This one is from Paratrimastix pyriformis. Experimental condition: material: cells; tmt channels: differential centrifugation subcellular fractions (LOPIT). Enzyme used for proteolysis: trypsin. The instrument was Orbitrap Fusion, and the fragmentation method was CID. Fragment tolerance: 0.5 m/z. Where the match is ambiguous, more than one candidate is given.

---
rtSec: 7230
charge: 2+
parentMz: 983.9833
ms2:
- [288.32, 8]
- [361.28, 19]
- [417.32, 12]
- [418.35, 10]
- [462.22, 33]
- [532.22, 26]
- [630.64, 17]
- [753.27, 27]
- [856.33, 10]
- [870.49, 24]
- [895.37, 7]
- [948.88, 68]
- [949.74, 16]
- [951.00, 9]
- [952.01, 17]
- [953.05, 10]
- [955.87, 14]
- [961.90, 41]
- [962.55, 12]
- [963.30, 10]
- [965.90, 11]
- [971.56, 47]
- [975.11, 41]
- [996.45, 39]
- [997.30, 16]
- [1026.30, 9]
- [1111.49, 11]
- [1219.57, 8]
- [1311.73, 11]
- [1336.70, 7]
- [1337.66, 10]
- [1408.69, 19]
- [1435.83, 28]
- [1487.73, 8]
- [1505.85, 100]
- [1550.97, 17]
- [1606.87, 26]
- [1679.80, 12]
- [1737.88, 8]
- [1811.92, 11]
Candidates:
#1 [+229.1629]-MTPPSIDTFTDDEIR | 99%
PTMs: a TMT 6/10/11-plex tag on the N-terminus; Bonds covered: 11 of 14; From protein: Uncharacterized protein (PAPYR_799, A0ABQ8UUH3); Residues: 26-40; Protein's organism: Paratrimastix pyriformis; Measured neutral mass: 1965.952 Da
Explained peaks: y13+ (1505.85) | b7+ (971.56) | parent-H2O++ (975.11) | y8+ (996.45) | b2+ (462.22) | b11+ (1435.83) | y13++ (753.27) | y14+ (1606.87) | y4+ (532.22) | y12+ (1408.69) | b1+ (361.28) | b12+ (1550.97) | y8+ iso1 (997.30) | y3+ (417.32) | b13+ (1679.80) | y9+ (1111.49) | y11+ (1311.73) | b6+ (856.33) | y2+ (288.32) | y13-H2O+ (1487.73) | b9+ (1219.57) | y7+ (895.37)